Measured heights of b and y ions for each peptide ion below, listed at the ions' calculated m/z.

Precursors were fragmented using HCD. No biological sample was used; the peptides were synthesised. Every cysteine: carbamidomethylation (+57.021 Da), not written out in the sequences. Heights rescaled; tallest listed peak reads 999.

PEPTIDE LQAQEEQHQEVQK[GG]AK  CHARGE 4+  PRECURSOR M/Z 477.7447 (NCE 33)
147.113	170	y1
218.150	420	y2
242.150	999	b2
294.677	20	y4++
313.187	260	b3
344.211	20	y5++
441.246	110	b4
460.288	869	y3
482.728	20	b8++
541.291	180	y8++
546.757	90	b9++
587.955	30	b14+++
588.346	490	y4
605.320	30	y9++
611.278	240	b10++
669.842	110	y10++
687.415	140	y5
699.331	20	b6
724.842	10	b12++
734.363	350	y11++
816.457	110	y6
833.911	10	y13++
944.516	90	y7
1081.575	40	y8
1221.549	20	b10
1320.618	10	b11

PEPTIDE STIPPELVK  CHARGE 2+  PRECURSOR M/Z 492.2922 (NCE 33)
147.113	40	y1
189.087	120	b2
246.181	20	y2
293.184	10	y5++
341.710	240	y6++
359.265	20	y3
488.308	20	y4
585.361	200	y5
682.413	999	y6
795.497	70	y7

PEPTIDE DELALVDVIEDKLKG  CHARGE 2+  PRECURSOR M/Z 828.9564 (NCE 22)
204.134	320	y2
245.077	420	b2
317.218	120	y3
358.161	539	b3
429.198	999	b4
445.313	220	y4
542.282	839	b5
560.340	120	y5
614.861	120	y11++
641.350	500	b6
650.380	240	y12++
689.383	200	y6
706.922	240	y13++
756.377	260	b7
771.443	200	y14++
791.440	80	b14++
802.467	300	y7
855.446	240	b8
901.535	380	y8
968.530	100	b9
1016.562	679	y9
1115.631	799	y10
1228.715	380	y11
1299.752	200	y12
1453.778	200	b13

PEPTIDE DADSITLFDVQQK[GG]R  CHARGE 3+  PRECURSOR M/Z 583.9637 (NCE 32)
175.119	140	y1
187.071	669	b2
302.098	260	b3
337.191	30	y4++
386.725	60	y5++
389.130	160	b4
417.257	160	y2
444.238	30	y6++
502.214	10	b5
517.773	230	y7++
545.315	410	y3
574.315	110	y8++
603.262	40	b6
624.838	170	y9++
673.374	709	y4
681.380	40	y10++
724.896	20	y11++
772.442	460	y5
782.410	40	y12++
887.469	799	y6
1034.538	999	y7
1147.622	240	y8
1248.670	230	y9

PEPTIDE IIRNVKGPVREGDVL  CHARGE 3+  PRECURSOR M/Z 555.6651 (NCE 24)
132.102	569	y1
227.175	30	b2
231.170	80	y2
362.745	300	b6++
383.277	10	b3
391.256	140	b7++
439.782	20	b8++
442.745	140	y8++
471.256	220	y9++
489.316	20	b9++
497.319	30	b4
535.304	70	y10++
567.367	30	b10++
584.838	10	y11++
596.388	300	b5
631.888	20	b11++
660.399	20	b12++
688.362	20	y6
717.912	549	b13++
719.910	40	y13++
724.483	270	b6
767.447	999	b14++
776.452	40	y14++
781.504	50	b7
787.431	20	y7
884.484	90	y8
941.505	320	y9
1069.600	10	y10

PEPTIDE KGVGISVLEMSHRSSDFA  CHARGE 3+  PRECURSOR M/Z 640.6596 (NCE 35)
186.124	207	b2
237.123	465	y2
271.668	34	b6++
285.192	258	b3
342.214	155	b4
352.150	17	y3
377.745	34	b8++
410.191	155	y7++
453.707	103	y8++
455.298	379	b5
519.227	155	y9++
542.330	396	b6
551.302	34	b11++
583.748	86	y10++
641.398	999	b7
682.315	310	y6
689.825	52	y12++
697.882	52	b13++
733.341	155	y13++
754.482	327	b8
784.914	17	b15++
789.883	34	y14++
818.393	155	y15++
819.374	413	y7
842.428	654	b16++
867.928	52	y16++
883.525	310	b9
896.438	172	y17++
906.406	637	y8
915.962	52	b17++
1014.565	34	b10
1037.447	396	y9
1101.597	34	b11
1166.490	310	y10
1279.574	86	y11